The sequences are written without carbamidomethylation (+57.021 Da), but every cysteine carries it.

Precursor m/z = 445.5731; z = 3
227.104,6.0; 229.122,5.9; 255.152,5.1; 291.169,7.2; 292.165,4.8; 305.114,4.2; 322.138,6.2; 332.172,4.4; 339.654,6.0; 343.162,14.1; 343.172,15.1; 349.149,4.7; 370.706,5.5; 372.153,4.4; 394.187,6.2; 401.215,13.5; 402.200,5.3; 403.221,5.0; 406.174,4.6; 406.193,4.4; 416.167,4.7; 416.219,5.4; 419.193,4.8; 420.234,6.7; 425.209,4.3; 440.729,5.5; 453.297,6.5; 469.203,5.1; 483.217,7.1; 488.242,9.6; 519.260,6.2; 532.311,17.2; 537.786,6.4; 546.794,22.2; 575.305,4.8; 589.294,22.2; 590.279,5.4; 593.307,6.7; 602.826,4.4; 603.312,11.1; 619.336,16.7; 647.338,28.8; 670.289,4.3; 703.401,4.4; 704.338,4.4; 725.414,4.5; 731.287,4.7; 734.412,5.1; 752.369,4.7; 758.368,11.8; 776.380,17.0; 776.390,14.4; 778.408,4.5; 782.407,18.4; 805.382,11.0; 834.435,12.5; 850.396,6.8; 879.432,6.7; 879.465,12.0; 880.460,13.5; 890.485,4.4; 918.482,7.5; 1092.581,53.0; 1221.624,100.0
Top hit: IEGRPYTTIER - confident, 99%
Modified residues: none; Formula: C58H95N17O19; Theoretical neutral mass: 1333.6990 Da; Precursor mass error: -1.2 ppm; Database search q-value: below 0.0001; Protein match: Flagellar motor switch protein FliM (fliM, B8GXB5); Position in protein: 181-191; Species: Caulobacter vibrioides; Observed mass: 1333.697 Da
Peak assignments:
227.104,6.0 (?); 229.122,5.9 (?); 255.152,5.1 (?); 291.169,7.2 (?); 292.165,4.8 (?); 305.114,4.2 (?); 322.138,6.2 (?); 332.172,4.4 (?); 339.654,6.0 (?); 343.162,14.1 (?); 343.172,15.1 (int. EGR); 349.149,4.7 (?); 370.706,5.5 (?); 372.153,4.4 (?); 394.187,6.2 (?); 401.215,13.5 (?); 402.200,5.3 (?); 403.221,5.0 (?); 406.174,4.6 (?); 406.193,4.4 (?); 416.167,4.7 (?); 416.219,5.4 (?); 419.193,4.8 (?); 420.234,6.7 (?); 425.209,4.3 (?); 440.729,5.5 (?); 453.297,6.5 (?); 469.203,5.1 (?); 483.217,7.1 (?); 488.242,9.6 (?); 519.260,6.2 (?); 532.311,17.2 (?); 537.786,6.4 (y9-H2O++); 546.794,22.2 (y9++); 575.305,4.8 (?); 589.294,22.2 (?); 590.279,5.4 (?); 593.307,6.7 (?); 602.826,4.4 (?); 603.312,11.1 (?); 619.336,16.7 (y5); 647.338,28.8 (?); 670.289,4.3 (?); 703.401,4.4 (?); 704.338,4.4 (?); 725.414,4.5 (?); 731.287,4.7 (?); 734.412,5.1 (?); 752.369,4.7 (?); 758.368,11.8 (?); 776.380,17.0 (?); 776.390,14.4 (?); 778.408,4.5 (?); 782.407,18.4 (y6); 805.382,11.0 (?); 834.435,12.5 (?); 850.396,6.8 (?); 879.432,6.7 (?); 879.465,12.0 (y7); 880.460,13.5 (?); 890.485,4.4 (?); 918.482,7.5 (b8); 1092.581,53.0 (y9); 1221.624,100.0 (y10)

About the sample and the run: Taxonomy: Caulobacter vibrioides NA1000. Conditions of this sample: strain: NA1000; material: whole cells. Proteins were proteolysed with trypsin. Mass spectrometer used: timsTOF Pro.